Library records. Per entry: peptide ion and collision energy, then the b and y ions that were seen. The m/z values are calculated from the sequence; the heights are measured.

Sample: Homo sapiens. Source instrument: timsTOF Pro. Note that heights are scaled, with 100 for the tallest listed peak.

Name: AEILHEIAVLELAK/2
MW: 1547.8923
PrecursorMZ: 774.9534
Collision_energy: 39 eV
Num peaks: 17
314.171 72 b3
427.255 100 b4
460.277 41 y4
564.314 49 b5
573.361 38 y5
693.357 97 b6
743.466 49 y7
806.441 45 b7
856.550 43 y8
877.478 57 b8
976.546 82 b9
985.593 45 y9
1089.630 17 b10
1122.652 23 y10
1218.673 52 b11
1235.736 45 y11
1331.757 85 b12

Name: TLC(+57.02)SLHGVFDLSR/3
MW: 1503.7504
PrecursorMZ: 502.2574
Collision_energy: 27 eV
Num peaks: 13
375.235 84 y3
465.743 84 y8++
490.262 74 y4
522.285 87 y9++
565.801 87 y10++
637.330 84 y5
645.817 94 y11++
702.359 22 y12++
736.399 46 y6
793.420 100 y7
930.479 61 y8
1043.563 55 y9
1130.595 34 y10

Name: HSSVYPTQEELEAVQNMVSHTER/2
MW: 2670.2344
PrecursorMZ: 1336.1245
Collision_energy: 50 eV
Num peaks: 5
542.268 100 y4
574.262 71 b5
728.369 71 y6
1101.511 91 y9
1400.633 93 b12

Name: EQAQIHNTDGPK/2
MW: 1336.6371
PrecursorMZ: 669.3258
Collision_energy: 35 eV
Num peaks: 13
301.187 90 y3
416.214 63 y4
457.204 92 b4
517.262 75 y5
631.305 82 y6
707.347 51 b6
768.363 100 y7
821.390 36 b7
881.448 92 y8
922.438 57 b8
1009.506 66 y9
1037.465 49 b9
1080.543 61 y10

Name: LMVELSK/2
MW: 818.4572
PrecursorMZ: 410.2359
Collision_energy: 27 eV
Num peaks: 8
234.145 60 y2
245.132 36 b2
344.200 60 b3
347.229 27 y3
473.243 50 b4
476.271 100 y4
575.340 82 y5
706.380 70 y6

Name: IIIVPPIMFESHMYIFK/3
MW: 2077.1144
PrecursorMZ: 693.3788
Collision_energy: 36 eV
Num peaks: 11
227.175 60 b2
294.181 49 y2
340.259 96 b3
407.265 60 y3
570.329 40 y4
723.351 62 y11++
771.878 80 y12++
820.404 100 y13++
838.428 49 y6
1054.503 45 y8
1201.571 32 y9

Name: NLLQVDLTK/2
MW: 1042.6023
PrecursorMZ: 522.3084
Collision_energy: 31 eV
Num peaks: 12
228.134 16 b2
248.160 50 y2
341.218 32 b3
361.245 33 y3
469.277 22 b4
476.271 96 y4
575.340 100 y5
683.372 3 b6
703.398 69 y6
796.456 10 b7
816.483 96 y7
929.567 6 y8

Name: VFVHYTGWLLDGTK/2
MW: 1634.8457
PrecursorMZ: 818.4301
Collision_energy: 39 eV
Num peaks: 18
305.182 45 y3
420.209 79 y4
483.271 83 b4
533.293 95 y5
646.335 44 b5
646.377 100 y6
747.382 52 b6
804.404 65 b7
832.456 75 y7
889.478 67 y8
990.483 33 b8
990.525 86 y9
1103.567 21 b9
1153.589 45 y10
1216.651 29 b10
1290.648 76 y11
1388.700 55 b12
1389.716 23 y12

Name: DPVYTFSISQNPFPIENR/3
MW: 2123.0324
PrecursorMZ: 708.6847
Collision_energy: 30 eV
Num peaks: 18
289.162 41 y2
312.155 20 b3
418.204 33 y3
475.219 37 b4
531.289 22 y4
557.786 56 y9++
576.266 36 b5
628.341 100 y5
774.894 28 y13++
775.410 26 y6
810.367 24 b7
872.462 27 y7
906.949 28 y15++
923.451 41 b8
986.505 29 y8
1010.483 27 b9
1114.564 56 y9
1252.584 24 b11

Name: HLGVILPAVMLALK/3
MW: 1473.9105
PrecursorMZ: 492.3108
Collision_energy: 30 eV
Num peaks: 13
251.150 50 b2
308.172 42 b3
331.234 66 y3
407.240 46 b4
421.762 100 y8++
444.318 30 y4
520.324 62 b5
575.359 39 y5
633.408 31 b6
674.427 40 y6
745.464 29 y7
801.498 26 b8
842.517 36 y8